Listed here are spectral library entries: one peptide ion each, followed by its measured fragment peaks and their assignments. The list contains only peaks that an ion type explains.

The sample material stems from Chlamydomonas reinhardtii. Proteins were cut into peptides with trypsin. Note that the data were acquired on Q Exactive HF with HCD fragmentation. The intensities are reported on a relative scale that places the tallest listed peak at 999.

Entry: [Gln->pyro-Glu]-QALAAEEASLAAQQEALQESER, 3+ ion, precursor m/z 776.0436
175.119	292	y1
200.102	103	internal-AQ
201.087	235	internal-AE
231.097	124	internal-EE-28
241.082	149	internal-EE-18
258.108	234	internal-QE
259.092	102	internal-EE
268.165	184	a3
272.123	109	internal-AAE
296.160	999	b3
304.161	99	y2
327.202	124	internal-ALAA
330.129	222	internal-AEE
339.203	217	a4
367.197	933	b4
391.193	265	y3
438.235	541	b5
520.236	254	y4
567.277	168	b6
648.295	416	y5
696.317	144	b7
761.378	420	y6
832.416	685	y7
961.454	598	y8
1089.520	566	y9
1199.566	220	y10-18
1200.559	222	y10-17
1217.576	301	y10
1288.616	506	y11
1359.655	332	y12
Estimated confidence: 99%

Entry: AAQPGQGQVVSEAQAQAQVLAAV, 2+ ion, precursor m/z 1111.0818
189.123	188	y2
271.140	668	b3
283.140	309	internal-QPG
284.197	140	internal-VLA
299.170	225	internal-AQV
328.161	332	internal-QAQ
399.198	313	internal-AQAQ
412.253	153	internal-AQVL
416.180	124	internal-SEAQ
468.219	380	internal-PGQGQ
553.272	329	b6
567.288	450	internal-PGQGQV
738.353	355	b8
837.423	617	b9
919.473	163	b10-17
936.490	999	b10
1023.529	129	b11
1152.559	488	b12
1223.598	306	b13
1333.649	118	b14-18
1334.643	125	b14-17
1351.659	568	b14
1422.695	343	b15
Estimated confidence: 98%